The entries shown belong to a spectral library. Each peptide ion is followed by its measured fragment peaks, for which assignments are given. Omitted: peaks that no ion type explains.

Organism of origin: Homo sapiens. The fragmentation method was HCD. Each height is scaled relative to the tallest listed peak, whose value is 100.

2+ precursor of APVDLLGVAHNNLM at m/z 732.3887
m/z 104.053; rel_int 16; ann imm(M)
m/z 110.072; rel_int 45; ann imm(H)
m/z 129.103; rel_int 32; ann GV-CO internal
m/z 141.102; rel_int 51; ann a2
m/z 157.097; rel_int 15; ann GV internal
m/z 169.097; rel_int 100; ann b2
m/z 169.134; rel_int 37; ann PV-CO internal
m/z 187.108; rel_int 23; ann VD-CO internal
m/z 197.129; rel_int 17; ann PV internal
m/z 215.103; rel_int 9; ann VD internal
m/z 229.093; rel_int 11; ann NN internal
m/z 268.166; rel_int 23; ann b3
m/z 312.156; rel_int 62; ann PVD internal
m/z 383.193; rel_int 62; ann b4
m/z 425.240; rel_int 34; ann PVDL internal
m/z 468.282; rel_int 27; ann a5
m/z 479.237; rel_int 15; ann HNNL internal
m/z 496.277; rel_int 33; ann b5
m/z 538.323; rel_int 13; ann PVDLL internal
m/z 544.299; rel_int 13; ann b11^2
m/z 581.367; rel_int 16; ann a6
m/z 601.321; rel_int 31; ann b12^2
m/z 609.365; rel_int 12; ann b6
m/z 628.288; rel_int 33; ann y5
m/z 699.325; rel_int 30; ann y6
m/z 838.390; rel_int 19; ann y8-NH3
m/z 855.416; rel_int 69; ann y8
m/z 951.479; rel_int 11; ann y9-NH3
m/z 968.499; rel_int 38; ann y9
m/z 1081.584; rel_int 14; ann y10
m/z 1196.614; rel_int 36; ann y11
m/z 1295.682; rel_int 23; ann y12
Match probability: 99%

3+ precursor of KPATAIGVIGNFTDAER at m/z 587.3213
m/z 120.082; rel_int 18; ann imm(F)
m/z 171.113; rel_int 2; ann IG internal
m/z 172.073; rel_int 7; ann GN internal
m/z 175.120; rel_int 11; ann y1
m/z 249.124; rel_int 2; ann FT internal
m/z 285.157; rel_int 5; ann IGN internal
m/z 297.193; rel_int 2; ann b3
m/z 320.197; rel_int 2; ann b7^2
m/z 341.184; rel_int 7; ann PATA internal
m/z 341.222; rel_int 4; ann AIGV internal
m/z 369.729; rel_int 2; ann b8^2
m/z 375.202; rel_int 29; ann y3
m/z 454.270; rel_int 6; ann PATAI internal
m/z 469.281; rel_int 7; ann b5
m/z 490.229; rel_int 30; ann y4
m/z 503.237; rel_int 8; ann y9-NH3^2
m/z 511.293; rel_int 4; ann PATAIG internal
m/z 582.364; rel_int 13; ann b6
m/z 585.343; rel_int 5; ann b12^2
m/z 591.278; rel_int 70; ann y5
m/z 621.373; rel_int 5; ann b7-H2O
m/z 639.387; rel_int 65; ann b7
m/z 720.334; rel_int 2; ann y6-H2O
m/z 720.447; rel_int 8; ann b8-H2O
m/z 738.342; rel_int 27; ann y6
m/z 738.457; rel_int 100; ann b8
m/z 835.365; rel_int 9; ann y7-NH3
m/z 851.543; rel_int 19; ann b9
m/z 852.390; rel_int 29; ann y7
m/z 891.398; rel_int 6; ann y8-H2O
m/z 892.386; rel_int 37; ann y8-NH3
m/z 908.566; rel_int 10; ann b10
m/z 909.412; rel_int 91; ann y8
m/z 1005.470; rel_int 9; ann y9-NH3
m/z 1022.500; rel_int 12; ann y9
Match probability: 99%